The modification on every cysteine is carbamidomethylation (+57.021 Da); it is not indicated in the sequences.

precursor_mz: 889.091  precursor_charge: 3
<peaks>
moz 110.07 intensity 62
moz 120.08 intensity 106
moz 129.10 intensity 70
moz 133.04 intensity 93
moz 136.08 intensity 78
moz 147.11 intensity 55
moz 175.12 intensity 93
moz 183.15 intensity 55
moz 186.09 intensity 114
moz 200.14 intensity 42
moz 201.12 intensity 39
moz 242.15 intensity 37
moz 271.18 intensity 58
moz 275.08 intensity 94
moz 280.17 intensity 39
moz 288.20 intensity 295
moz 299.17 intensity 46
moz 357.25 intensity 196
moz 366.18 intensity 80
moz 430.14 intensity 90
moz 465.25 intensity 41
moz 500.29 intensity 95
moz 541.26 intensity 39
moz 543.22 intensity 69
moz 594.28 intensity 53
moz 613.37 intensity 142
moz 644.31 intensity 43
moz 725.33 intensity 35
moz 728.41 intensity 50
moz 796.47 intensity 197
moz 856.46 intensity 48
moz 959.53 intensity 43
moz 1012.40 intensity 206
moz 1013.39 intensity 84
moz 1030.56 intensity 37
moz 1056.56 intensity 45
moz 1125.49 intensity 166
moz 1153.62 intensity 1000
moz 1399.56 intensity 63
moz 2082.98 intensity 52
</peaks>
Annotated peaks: imm H 110.07, imm C(cam) 133.04, y1 175.12, a2 201.12, LQ internal 242.15, y2-17 271.18, CN internal 275.08, y2 288.20, b3 366.18, b4 465.25, y4 500.29, PSLQD internal 541.26, b5 594.28, y5 613.37, b6 725.33, y6 728.41, y7 856.46, b9 1012.40, y9 1056.56, b10 1125.49, y10 1153.62, b12 1399.56
Putative peptide: DIHVEMDGDICNIPSLQDLPDIR - firm, 99%
Calculated mass: 2664.2524 Da; Explained intensity: 67%; Cleavages seen: 15 of 22; Protein match: Leucine-rich repeat protein (LRRP), putative (Tb07.43M14.360, Q57V18); Protein positions: 92-114; Neutral mass: 2664.251 Da; Residues whose order the peaks leave open: D1-H3, D7-D9, C11-N12, S15-L16, P20-D21

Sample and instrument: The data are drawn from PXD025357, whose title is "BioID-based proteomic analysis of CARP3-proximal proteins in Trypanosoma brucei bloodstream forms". Sample: Trypanosoma brucei. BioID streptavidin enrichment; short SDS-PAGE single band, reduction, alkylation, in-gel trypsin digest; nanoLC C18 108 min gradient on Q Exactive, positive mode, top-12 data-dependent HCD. Sample conditions: material: cells; time: bloodstream form. The peptides come from proteins digested with trypsin. Instrument for these spectra: Q Exactive. Fragment peaks have been charge-reduced to 1+ wherever their charge could be determined.